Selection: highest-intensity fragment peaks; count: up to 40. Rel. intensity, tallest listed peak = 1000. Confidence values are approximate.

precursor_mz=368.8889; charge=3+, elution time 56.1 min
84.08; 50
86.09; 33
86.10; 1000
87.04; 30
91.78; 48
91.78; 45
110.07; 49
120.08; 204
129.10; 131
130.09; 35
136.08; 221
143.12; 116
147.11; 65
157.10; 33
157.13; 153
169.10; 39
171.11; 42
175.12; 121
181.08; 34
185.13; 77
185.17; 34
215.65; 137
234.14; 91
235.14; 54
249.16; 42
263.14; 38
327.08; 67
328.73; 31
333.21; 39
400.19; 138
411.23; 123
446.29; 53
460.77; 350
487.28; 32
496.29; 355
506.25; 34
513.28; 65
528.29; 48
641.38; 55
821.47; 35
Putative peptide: LAVYIDRVR
ID confidence: secure
Theoretical neutral mass: 1103.6451 Da | Bonds covered: 5 of 8 | From protein: Prelamin-A/C (Lmna, P48678) | Residues: 42-50 | Organism: Mus musculus
Ion assignments: {"immonium L/I": 86.10, "y8^2": 496.29, "y7^2": 460.77, "immonium Y": 136.08, "a2": 157.13, "y3^2": 215.65, "y6^2": 411.23, "y1": 175.12, "int AV-CO": 143.12, "b2": 185.13, "y5-NH3": 641.38, "int VY-CO": 235.14, "y4-NH3": 528.29, "int AV": 171.11, "int VY": 263.14, "y6": 821.47, "y8-H2O^2": 487.28}

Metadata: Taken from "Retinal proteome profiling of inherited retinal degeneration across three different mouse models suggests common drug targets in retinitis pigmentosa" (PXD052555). In terms of species, the sample is from Mus musculus. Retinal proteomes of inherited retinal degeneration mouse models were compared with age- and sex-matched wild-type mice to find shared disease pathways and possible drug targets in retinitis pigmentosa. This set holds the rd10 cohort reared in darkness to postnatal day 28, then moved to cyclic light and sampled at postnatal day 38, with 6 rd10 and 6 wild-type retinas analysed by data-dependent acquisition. Sample conditions: material: retina; genotype: wild type; health: healthy; time: postnatal day 38; setting: dark rearing to postnatal day 28, then cyclic light rearing for 9 days; sex: male. The proteins had been digested by trypsin. Mass spectrometer Q Exactive, fragmentation HCD.